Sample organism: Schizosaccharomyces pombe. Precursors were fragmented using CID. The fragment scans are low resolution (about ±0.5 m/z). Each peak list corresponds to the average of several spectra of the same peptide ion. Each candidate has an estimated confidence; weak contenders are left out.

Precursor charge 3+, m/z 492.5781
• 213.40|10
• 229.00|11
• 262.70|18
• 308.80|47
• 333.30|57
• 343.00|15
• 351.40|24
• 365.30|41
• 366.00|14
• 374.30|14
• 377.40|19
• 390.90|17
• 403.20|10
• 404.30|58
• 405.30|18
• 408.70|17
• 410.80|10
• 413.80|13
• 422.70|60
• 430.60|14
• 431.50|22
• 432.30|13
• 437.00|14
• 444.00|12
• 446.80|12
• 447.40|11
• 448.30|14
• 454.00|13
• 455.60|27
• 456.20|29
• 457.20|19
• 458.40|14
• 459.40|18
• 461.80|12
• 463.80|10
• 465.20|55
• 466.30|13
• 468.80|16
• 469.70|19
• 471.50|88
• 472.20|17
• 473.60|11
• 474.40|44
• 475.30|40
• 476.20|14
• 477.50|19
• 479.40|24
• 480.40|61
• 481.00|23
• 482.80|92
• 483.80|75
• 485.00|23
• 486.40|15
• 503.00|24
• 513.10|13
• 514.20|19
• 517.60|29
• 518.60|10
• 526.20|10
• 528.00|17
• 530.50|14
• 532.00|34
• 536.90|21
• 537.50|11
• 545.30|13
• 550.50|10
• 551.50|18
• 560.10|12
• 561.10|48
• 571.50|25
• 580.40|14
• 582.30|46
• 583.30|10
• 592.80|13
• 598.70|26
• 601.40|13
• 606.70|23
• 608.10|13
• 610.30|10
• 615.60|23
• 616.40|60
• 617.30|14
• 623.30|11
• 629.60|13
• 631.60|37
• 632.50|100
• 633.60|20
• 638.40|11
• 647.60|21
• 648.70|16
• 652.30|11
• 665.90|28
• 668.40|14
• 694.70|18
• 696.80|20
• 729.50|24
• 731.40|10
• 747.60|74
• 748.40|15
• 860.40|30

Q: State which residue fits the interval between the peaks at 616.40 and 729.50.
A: With a residue mass of 113.08, leucine or isoleucine (L/I) matches the gap of 113.10.

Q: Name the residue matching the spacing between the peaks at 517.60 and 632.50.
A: The separation is 114.90, consistent with aspartate (D) at residue mass 115.03.

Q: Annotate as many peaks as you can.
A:
b5²⁺: 308.80
b6²⁺: 365.30
y7²⁺: 374.30
y4: 404.30
y4 iso1: 405.30
b7²⁺: 422.70
b8²⁺: 480.40
y5: 517.60
y5 iso1: 518.60
b9²⁺: 536.90
b10²⁺: 580.40
b5: 616.40
b5 iso1: 617.30
y6: 632.50
y6 iso1: 633.60
b6: 729.50
y7: 747.60
y7 iso1: 748.40

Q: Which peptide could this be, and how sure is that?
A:
- FHSPM[Oxidation]IDDISAVK 99%